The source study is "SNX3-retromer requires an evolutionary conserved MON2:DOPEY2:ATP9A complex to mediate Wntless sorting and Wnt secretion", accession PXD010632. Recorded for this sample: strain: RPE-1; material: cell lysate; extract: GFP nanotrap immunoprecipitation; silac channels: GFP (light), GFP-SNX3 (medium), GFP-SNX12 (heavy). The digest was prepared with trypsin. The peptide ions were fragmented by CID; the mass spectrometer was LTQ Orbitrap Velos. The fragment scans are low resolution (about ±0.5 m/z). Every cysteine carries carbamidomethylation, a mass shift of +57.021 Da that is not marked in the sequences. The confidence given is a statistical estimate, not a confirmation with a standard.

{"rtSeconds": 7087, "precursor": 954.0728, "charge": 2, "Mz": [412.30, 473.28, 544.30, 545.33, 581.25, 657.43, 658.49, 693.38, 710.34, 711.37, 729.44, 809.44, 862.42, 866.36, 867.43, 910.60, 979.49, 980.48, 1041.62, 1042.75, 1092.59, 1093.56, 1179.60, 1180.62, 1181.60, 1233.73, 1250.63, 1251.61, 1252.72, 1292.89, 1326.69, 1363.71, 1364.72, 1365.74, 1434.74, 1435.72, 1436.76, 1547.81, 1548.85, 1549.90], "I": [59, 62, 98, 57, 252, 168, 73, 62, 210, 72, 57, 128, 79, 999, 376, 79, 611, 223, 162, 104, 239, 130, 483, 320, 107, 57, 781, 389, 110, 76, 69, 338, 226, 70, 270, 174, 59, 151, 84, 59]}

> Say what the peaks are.
473.28 b5, 544.30 b6, 581.25 y6, 657.43 b7, 658.49 b7+i, 693.38 y7-17, 710.34 y7, 809.44 y8, 866.36 y9, 867.43 y9+i, 910.60 b10-18, 979.49 y10, 980.48 y10+i, 1041.62 b11, 1042.75 b11+i, 1092.59 y11, 1093.56 y11+i, 1179.60 y12, 1180.62 y12+i, 1233.73 y13-17, 1250.63 y13, 1251.61 y13+i, 1326.69 b14, 1363.71 y14, 1364.72 y14+i, 1434.74 y15, 1435.72 y15+i, 1547.81 y16, 1548.85 y16+i

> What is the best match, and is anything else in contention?
K(+4)GGILAIASLIGVEGGNATR(+6) 0.99

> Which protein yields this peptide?
Serine/threonine-protein kinase mTOR (MTOR, P42345), residues 84 to 103.